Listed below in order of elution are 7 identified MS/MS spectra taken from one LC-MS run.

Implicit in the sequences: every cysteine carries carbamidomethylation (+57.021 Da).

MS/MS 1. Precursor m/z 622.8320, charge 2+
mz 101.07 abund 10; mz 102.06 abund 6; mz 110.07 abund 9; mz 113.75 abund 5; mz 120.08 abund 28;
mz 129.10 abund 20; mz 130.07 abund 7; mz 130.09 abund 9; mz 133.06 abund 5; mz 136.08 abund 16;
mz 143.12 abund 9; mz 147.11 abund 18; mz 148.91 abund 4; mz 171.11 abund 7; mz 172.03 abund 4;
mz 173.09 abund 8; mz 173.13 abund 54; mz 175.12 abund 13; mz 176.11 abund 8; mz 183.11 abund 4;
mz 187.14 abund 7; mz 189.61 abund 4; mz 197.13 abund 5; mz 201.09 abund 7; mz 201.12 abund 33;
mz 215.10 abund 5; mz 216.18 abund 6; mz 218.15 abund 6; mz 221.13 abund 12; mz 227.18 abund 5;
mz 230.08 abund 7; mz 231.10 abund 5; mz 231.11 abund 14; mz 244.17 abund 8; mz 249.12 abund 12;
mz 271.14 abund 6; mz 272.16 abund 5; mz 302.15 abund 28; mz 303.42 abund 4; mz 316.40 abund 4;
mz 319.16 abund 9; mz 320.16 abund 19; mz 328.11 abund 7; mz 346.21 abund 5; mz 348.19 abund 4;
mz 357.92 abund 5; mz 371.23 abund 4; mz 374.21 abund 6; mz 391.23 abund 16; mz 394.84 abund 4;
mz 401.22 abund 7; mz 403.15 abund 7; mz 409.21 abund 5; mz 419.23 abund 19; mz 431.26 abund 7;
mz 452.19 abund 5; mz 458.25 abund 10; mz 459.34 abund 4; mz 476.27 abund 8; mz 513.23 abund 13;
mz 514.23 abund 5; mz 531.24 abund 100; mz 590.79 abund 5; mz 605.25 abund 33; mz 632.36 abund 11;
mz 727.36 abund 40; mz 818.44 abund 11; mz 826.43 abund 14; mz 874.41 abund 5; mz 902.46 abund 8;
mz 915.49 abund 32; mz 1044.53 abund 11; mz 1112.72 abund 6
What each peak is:
  102.06 imm. E
  129.10 y(1)-H2O
  130.09 y(1)-NH3
  147.11 y(1)
  173.13 a(2)
  183.11 b(2)-H2O
  201.12 b(2)
  409.21 b(4)-H2O
  458.25 y(8)++
  476.27 y(4)
  632.36 y(6)
  818.44 y(7)
  915.49 y(8)
  1044.53 y(9)
ID: TVEPWGVVTEK
How sure: 0.99
Precursor error: +3.7 ppm
Cleavages seen: 6 of 10
Order not shown by the fragments: T1-V2, G6-V7, V8-E10

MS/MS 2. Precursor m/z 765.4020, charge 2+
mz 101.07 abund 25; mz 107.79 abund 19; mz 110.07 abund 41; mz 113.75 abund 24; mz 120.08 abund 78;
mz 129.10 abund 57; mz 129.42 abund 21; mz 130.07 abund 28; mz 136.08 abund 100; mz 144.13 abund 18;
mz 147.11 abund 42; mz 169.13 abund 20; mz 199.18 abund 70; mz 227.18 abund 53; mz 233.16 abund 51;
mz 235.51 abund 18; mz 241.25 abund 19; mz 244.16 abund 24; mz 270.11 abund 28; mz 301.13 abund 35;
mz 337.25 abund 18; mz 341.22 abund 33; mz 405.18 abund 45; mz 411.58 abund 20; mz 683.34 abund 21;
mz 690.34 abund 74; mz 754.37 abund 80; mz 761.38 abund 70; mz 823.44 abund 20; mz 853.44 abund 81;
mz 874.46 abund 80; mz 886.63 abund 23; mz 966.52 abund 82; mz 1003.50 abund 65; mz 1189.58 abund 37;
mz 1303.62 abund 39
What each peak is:
  101.07 imm. Q
  129.10 y(1)-H2O
  147.11 y(1)
  199.18 a(2)
  227.18 b(2)
  244.16 y(2)
  341.22 b(3)
  690.34 y(7)
  761.38 y(8)
  823.44 b(7)-NH3
  874.46 y(9)
  1003.50 y(10)
  1189.58 y(11)
  1303.62 y(12)
ID: LINWELASSQSGPK
How sure: 0.99
Precursor error: +0.6 ppm
Cleavages seen: 8 of 13
Order not shown by the fragments: S8-G12

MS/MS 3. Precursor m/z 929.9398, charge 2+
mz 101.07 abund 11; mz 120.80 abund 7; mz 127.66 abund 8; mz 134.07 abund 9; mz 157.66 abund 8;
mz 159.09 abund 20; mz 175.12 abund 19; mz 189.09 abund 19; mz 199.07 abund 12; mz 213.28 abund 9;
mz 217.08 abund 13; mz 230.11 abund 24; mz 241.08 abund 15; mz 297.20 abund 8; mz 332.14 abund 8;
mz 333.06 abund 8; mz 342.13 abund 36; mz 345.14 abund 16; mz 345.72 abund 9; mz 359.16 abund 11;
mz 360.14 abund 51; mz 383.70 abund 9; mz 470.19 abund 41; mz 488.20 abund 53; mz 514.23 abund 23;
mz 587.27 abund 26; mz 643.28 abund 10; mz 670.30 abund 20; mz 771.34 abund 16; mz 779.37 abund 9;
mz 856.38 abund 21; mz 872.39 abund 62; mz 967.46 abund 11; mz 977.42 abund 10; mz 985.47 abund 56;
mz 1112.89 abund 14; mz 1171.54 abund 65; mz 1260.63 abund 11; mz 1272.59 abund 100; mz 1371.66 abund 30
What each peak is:
  101.07 imm. Q
  159.09 imm. W
  175.12 y(1)
  189.09 internal-DT-CO
  199.07 internal-DT-H2O
  217.08 internal-DT
  230.11 internal-TQ
  241.08 b(2)-H2O
  332.14 a(3)
  342.13 b(3)-H2O
  345.14 internal-DTQ
  359.16 internal-TQE
  360.14 b(3)
  470.19 b(4)-H2O
  488.20 b(4)
  514.23 y(4)
  587.27 b(5)
  643.28 y(5)
  670.30 b(6)-H2O
  771.34 y(6)
  856.38 b(7)-H2O
  872.39 y(7)
  967.46 y(8)-H2O
  985.47 y(8)
  1171.54 y(9)
  1272.59 y(10)
  1371.66 y(11)
ID: (ac)-TDTQVTWLTQESHDR
How sure: 0.90
Precursor error: +8.5 ppm
Cleavages seen: 10 of 14
Order not shown by the fragments: T1-T3, S12-D14

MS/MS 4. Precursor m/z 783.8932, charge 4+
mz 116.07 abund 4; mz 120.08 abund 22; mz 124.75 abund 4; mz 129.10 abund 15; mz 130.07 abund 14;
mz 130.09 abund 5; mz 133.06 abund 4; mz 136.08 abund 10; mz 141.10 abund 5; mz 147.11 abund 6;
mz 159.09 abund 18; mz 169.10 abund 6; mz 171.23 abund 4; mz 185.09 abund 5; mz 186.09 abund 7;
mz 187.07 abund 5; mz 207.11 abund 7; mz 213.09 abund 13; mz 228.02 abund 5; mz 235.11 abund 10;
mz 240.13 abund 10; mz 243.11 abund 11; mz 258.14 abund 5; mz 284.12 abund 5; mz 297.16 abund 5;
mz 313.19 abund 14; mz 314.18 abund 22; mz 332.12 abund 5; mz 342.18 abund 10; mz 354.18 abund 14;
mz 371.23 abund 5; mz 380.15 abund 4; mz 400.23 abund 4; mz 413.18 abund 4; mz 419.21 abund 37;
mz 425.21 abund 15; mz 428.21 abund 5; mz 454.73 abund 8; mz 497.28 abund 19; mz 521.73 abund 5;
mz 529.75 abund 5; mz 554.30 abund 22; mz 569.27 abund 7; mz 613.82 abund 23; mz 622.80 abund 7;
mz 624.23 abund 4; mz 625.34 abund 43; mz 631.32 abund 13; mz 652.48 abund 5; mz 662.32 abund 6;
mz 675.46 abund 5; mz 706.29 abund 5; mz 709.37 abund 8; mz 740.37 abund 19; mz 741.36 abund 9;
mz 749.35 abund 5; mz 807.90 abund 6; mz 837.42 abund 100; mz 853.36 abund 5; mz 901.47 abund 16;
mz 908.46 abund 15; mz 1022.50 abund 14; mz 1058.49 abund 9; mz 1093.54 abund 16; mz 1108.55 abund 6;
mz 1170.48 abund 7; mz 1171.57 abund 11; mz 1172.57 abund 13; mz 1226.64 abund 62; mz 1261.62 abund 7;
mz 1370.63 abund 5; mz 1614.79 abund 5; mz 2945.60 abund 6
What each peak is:
  120.08 imm. F
  141.10 internal-PA-CO
  159.09 imm. W
  169.10 internal-PA
  185.09 internal-PS
  186.09 internal-GQ
  187.07 internal-DA
  207.11 a(2)
  213.09 internal-DP
  235.11 b(2)
  240.13 internal-PAA
  258.14 internal-TGV
  284.12 internal-APD
  313.19 internal-PSK
  332.12 b(3)-H2O
  354.18 internal-PAAN
  371.23 internal-TGVI
  400.23 y(3)
  419.21 y(8)++
  425.21 internal-PAANA
  428.21 internal-DPSK
  454.73 y(9)++
  497.28 y(4)
  529.75 b(10)++
  554.30 y(5)
  622.80 y(13)-NH3++
  625.34 y(6)
  631.32 y(13)++
  662.32 b(6)
  740.37 y(7)
  741.36 b(7)-H2O
  807.90 b(15)++
  837.42 y(8)
  908.46 y(9)
  1022.50 y(10)
  1058.49 b(10)
  1093.54 y(11)
  1171.57 b(11)
  1172.57 b(11) isotope
  1261.62 y(13)
  1614.79 b(15)
ID: FSDPSKPNGQIWTGVIGSPAANAPDAGPPQR
How sure: 0.99
Precursor error: +0.4 ppm
Cleavages seen: 15 of 30
Order not shown by the fragments: F1-S2, D3-K6, P7-Q10, W12-V15, I16-S18, P19-A20, P29-R31

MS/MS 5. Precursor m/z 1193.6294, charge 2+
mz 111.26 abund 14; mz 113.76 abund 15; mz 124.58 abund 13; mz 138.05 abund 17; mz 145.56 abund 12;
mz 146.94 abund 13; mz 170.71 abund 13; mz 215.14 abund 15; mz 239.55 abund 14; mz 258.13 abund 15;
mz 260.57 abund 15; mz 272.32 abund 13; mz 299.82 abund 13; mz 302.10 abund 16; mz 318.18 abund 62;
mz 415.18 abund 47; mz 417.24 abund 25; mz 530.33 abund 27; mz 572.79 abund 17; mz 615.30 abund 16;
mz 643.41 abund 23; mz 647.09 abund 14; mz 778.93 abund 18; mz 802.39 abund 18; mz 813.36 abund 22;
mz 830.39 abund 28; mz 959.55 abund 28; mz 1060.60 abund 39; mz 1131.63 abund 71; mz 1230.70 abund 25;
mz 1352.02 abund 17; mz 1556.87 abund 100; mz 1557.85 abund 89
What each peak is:
  215.14 a(2)
  318.18 y(3)
  415.18 b(4)
  417.24 y(4)
  530.33 y(5)
  615.30 b(6)
  643.41 y(6)
  778.93 y(16)++
  802.39 a(8)
  813.36 b(8)-NH3
  830.39 b(8)
  959.55 y(10)
  1060.60 y(11)
  1131.63 y(12)
  1230.70 y(13)
  1556.87 y(16)
ID: LEGDISNTPQTVATGSATLLVGNK
How sure: 0.90
Precursor error: +2.3 ppm
Cleavages seen: 11 of 23
Order not shown by the fragments: L1-D4, I5-S6, N7-T8, P9-T11, G15-T18, G22-K24

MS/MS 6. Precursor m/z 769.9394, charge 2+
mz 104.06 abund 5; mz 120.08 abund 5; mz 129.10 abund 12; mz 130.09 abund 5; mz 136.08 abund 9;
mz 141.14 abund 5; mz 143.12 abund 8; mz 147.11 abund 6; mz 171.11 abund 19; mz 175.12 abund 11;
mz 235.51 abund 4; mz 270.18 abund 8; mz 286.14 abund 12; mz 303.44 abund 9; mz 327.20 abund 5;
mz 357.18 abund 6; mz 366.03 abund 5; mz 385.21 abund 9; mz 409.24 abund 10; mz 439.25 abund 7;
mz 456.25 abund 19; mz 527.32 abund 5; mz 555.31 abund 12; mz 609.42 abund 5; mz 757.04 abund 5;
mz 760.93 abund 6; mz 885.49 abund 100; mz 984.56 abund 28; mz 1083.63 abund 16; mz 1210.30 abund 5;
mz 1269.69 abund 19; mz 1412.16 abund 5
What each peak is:
  143.12 a(2)
  171.11 b(2)
  175.12 y(1)
  270.18 b(3)
  286.14 internal-VGE
  327.20 b(4)
  385.21 internal-VVGE
  456.25 b(5)
  527.32 a(6)
  555.31 b(6)
  760.93 precursor-H2O++
  885.49 y(8)
  984.56 y(9)
  1083.63 y(10)
  1269.69 y(12)
ID: AVVGEVVPVSAAVWR
How sure: 0.99
Precursor error: +1.7 ppm
Cleavages seen: 7 of 14
Order not shown by the fragments: A1-V2, P8-W14

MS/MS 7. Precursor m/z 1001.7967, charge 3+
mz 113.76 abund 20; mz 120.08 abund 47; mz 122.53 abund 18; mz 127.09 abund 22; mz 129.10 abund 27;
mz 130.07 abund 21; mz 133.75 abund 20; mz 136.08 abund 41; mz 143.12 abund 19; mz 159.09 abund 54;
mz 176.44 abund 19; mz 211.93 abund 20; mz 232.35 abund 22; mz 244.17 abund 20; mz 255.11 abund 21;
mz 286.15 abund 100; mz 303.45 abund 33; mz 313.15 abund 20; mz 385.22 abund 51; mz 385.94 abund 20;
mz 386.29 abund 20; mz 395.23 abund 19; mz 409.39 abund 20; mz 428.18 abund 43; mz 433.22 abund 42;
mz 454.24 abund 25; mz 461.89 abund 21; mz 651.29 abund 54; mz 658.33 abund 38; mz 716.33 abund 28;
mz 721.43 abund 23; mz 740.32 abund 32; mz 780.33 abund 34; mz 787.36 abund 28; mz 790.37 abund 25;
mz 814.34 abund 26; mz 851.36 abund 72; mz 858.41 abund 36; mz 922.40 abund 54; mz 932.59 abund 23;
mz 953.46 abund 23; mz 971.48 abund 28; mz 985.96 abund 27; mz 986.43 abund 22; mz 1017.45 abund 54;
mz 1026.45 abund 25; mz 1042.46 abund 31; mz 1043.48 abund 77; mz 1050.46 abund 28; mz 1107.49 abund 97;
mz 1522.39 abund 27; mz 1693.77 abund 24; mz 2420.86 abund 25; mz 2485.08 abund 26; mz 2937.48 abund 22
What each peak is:
  159.09 imm. W
  286.15 b(2)
  313.15 internal-PTN
  385.22 b(3)
  428.18 internal-PGASD
  433.22 y(4)
  651.29 y(6)
  658.33 b(5)
  716.33 y(7)-CH4SO
  780.33 y(7)
  787.36 y(8)-CH4SO
  851.36 y(8)
  858.41 y(9)-CH4SO
  922.40 y(9)
  953.46 b(8)-NH3
  1017.45 y(21)++
  1043.48 y(11)-CH4SO
  1050.46 y(10)
  1107.49 y(11)
ID: VWVWSPTNPGASDPAAM(ox)IGQAAEAM(ox)GNSR
How sure: 0.90
Precursor error: +1.1 ppm
Cleavages seen: 11 of 28
Order not shown by the fragments: V1-W2, W4-S5, P6-N8, P9-I18, A24-M25, G26-R29

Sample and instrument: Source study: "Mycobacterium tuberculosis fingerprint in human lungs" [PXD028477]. The study covers Homo sapiens and Mycobacterium tuberculosis H37Rv. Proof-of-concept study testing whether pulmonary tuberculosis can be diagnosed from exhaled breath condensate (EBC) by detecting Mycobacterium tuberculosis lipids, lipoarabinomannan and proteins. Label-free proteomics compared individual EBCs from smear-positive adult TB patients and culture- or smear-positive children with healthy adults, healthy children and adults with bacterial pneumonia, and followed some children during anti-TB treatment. Experimental condition: material: exhaled breath condensate; extract: total protein, trypsin digest. Proteolytic enzyme: trypsin. Spectra were acquired on Q Exactive HF-X.